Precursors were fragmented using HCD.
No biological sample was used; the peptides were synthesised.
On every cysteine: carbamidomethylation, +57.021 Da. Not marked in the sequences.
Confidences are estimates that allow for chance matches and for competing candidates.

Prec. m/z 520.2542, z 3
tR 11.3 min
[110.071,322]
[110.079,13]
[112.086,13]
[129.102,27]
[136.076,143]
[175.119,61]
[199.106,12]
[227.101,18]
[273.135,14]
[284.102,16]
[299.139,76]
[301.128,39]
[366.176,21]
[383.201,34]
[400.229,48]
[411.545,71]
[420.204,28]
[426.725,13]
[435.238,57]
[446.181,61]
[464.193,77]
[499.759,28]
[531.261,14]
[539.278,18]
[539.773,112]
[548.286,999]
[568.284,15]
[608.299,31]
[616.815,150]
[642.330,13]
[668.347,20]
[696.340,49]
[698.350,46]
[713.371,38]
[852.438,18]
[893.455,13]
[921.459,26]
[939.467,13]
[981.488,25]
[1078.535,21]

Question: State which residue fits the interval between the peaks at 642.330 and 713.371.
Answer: The gap amounts to 71.041; the matching residue is alanine (A) at residue mass 71.037.

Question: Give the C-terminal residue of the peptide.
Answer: Arginine (R)

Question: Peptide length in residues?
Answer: Peptide length = 12 residues.

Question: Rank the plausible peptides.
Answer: YYHPERANQPQR (confidence 99%)

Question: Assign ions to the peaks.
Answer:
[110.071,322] [H immonium]
[110.079,13] [?]
[112.086,13] [R-17 immonium]
[129.102,27] [?]
[136.076,143] [Y immonium]
[175.119,61] [y1]
[199.106,12] [internal PE-28]
[227.101,18] [internal PE]
[273.135,14] [internal YH-28]
[284.102,16] [?]
[299.139,76] [a2]
[301.128,39] [internal YH]
[366.176,21] [?]
[383.201,34] [y3-17]
[400.229,48] [y3]
[411.545,71] [y10^3]
[420.204,28] [?]
[426.725,13] [y7-17^2]
[435.238,57] [y7^2]
[446.181,61] [b3-18]
[464.193,77] [b3]
[499.759,28] [y8^2]
[531.261,14] [?]
[539.278,18] [y9-18^2]
[539.773,112] [y9-17^2]
[548.286,999] [y9^2]
[568.284,15] [internal PERAN]
[608.299,31] [y10-17^2]
[616.815,150] [y10^2]
[642.330,13] [y5]
[668.347,20] [?]
[696.340,49] [y6-17]
[698.350,46] [y11^2]
[713.371,38] [y6]
[852.438,18] [y7-17]
[893.455,13] [?]
[921.459,26] [?]
[939.467,13] [?]
[981.488,25] [y8-17]
[1078.535,21] [y9-17]